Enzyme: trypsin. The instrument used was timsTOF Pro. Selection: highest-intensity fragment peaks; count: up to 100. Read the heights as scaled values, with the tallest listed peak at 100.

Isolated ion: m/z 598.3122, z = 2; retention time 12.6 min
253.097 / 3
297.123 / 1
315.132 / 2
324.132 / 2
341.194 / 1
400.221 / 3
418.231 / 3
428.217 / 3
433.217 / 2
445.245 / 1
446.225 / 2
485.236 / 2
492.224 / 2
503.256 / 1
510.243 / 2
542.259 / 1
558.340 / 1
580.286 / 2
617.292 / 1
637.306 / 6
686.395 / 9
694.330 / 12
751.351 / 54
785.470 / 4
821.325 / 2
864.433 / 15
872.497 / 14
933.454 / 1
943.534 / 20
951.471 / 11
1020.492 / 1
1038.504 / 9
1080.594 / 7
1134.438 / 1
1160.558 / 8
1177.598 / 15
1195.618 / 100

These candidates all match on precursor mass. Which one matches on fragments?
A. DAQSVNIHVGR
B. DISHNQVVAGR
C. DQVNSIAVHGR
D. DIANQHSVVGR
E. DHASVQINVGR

E. Matched b and y ions: 3 for A, 1 for B, 1 for C, 3 for D and 10 for E.

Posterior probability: 0.99
Annotation:
253.097  b2
324.132  b3
428.217  y4-NH3
433.217  b8 2+
445.245  y4
492.224  b5-H2O
558.340  y5
686.395  y6
785.470  y7
872.497  y8
943.534  y9
1080.594  y10
1195.618  prec